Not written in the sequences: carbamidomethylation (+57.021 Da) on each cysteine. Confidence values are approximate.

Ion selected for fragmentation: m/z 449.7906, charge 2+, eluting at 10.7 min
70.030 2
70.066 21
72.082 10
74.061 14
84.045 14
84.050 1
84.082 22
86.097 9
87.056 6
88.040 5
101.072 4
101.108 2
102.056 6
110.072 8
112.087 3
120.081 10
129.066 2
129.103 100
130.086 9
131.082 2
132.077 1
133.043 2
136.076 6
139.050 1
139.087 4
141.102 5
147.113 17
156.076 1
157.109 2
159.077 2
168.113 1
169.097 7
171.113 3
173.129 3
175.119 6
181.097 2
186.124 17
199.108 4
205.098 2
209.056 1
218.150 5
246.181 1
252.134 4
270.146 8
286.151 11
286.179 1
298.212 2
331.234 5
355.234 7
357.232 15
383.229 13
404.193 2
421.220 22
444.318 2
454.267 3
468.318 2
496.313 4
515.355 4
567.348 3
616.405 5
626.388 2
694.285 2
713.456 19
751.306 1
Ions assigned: y1 +K = 147.113 | y2 +A = 218.150 | y3 +I = 331.234 | y4 +I = 444.318 | y5 +A = 515.355 | y6 +T = 616.405 | y7 +P = 713.456 | y7(2+) = 357.232 | b2 +GK = 186.124 | y1-18 = 129.103 | y1-17 = 130.086 | b2-18 = 168.113 | b2-17 = 169.097 | internal-PTA-18 = 252.134 | internal-PTA = 270.146 | internal-AII = 298.212 | internal-PTAI = 383.229 | internal-PTAII = 496.313 | internal-PTAIIA = 567.348 | imm P = 70.066 | imm T = 74.061 | imm K-17 = 84.082 | imm L/I = 86.097 | imm K = 101.108
Hits:
  GKPTAIIAK - confident, 99%
Explained intensity: 64%
Bonds covered: 7 of 8
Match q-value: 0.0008
Order not fixed by the main ion series: G1-K2

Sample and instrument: Digested with trypsin. Precursor fragmentation: HCD.